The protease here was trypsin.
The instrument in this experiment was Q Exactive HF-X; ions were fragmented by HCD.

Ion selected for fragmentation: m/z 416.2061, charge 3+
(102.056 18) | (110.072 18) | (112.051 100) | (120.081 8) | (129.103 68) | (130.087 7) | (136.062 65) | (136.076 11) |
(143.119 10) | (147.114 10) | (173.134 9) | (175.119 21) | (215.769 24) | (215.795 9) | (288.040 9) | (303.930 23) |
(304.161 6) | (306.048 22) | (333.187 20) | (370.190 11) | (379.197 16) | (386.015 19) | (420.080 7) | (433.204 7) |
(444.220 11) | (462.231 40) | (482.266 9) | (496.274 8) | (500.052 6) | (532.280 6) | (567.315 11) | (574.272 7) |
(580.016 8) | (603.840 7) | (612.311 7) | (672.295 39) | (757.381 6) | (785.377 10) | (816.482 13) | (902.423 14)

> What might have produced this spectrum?
VDREDGIEGTR (firm)

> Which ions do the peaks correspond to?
{"imm(E)": 102.056, "y1": 175.119, "y3": 333.187, "y4-H2O": 444.220, "y4": 462.231, "y10^2+": 574.272, "b6": 672.295, "a7": 757.381, "b7": 785.377}

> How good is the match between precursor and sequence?
Calc. m/z 416.2056, error +1.2 ppm.

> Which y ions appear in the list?
y1, y3, y4 and y10.

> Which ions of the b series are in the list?
b6 and b7.

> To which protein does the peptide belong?
BRCA1-A complex subunit RAP80 (Uimc1, Q5U5Q9), residues 596 to 606.